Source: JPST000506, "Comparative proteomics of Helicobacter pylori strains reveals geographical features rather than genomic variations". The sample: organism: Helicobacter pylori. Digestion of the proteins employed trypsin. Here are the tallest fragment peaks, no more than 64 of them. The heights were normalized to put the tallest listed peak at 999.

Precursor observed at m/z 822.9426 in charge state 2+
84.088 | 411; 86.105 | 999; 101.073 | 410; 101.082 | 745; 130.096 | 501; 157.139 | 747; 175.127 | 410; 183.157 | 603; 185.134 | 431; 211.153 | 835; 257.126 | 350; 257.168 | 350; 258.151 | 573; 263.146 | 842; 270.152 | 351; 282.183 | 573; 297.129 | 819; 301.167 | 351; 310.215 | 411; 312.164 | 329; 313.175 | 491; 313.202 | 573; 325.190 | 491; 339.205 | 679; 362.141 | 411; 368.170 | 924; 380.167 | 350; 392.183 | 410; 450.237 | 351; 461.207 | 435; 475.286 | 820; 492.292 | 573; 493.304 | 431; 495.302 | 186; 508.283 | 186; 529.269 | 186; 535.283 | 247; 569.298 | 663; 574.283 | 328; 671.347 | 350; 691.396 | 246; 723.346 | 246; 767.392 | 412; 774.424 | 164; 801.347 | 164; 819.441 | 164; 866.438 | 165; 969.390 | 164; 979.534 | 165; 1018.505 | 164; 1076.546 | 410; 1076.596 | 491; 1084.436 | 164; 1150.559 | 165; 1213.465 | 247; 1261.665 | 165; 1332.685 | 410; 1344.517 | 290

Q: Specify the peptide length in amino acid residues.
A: It contains 15 residues.

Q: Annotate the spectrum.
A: 475.286 (y4), 767.392 (y6), 866.438 (y7), 979.534 (y8), 1076.596 (y9), 1261.665 (y11), 1332.685 (y12), 185.134 (b2), 313.175 (b3), 569.298 (b6), 258.151 (y2-17), 157.139 (a2), 257.126 (int. ANA), 282.183 (int. API), 310.215 (int. PIV), 392.183 (int. VYE), 101.073 (immonium Q)

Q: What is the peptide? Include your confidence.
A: {"ALQANAPIVYESLQK": "99%"}

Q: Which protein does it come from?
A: L-glutamate gamma-semialdehyde dehydrogenase (F7218_02085, A0A7K1NZN3, Helicobacter pylori), residues 1089 to 1103 (other genes whose proteins hold it: 10).

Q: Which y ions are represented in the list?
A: y4, y6, y7, y8, y9, y11 and y12.

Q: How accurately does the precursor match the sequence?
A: The computed m/z is 822.9514; the error is therefore -10.7 ppm.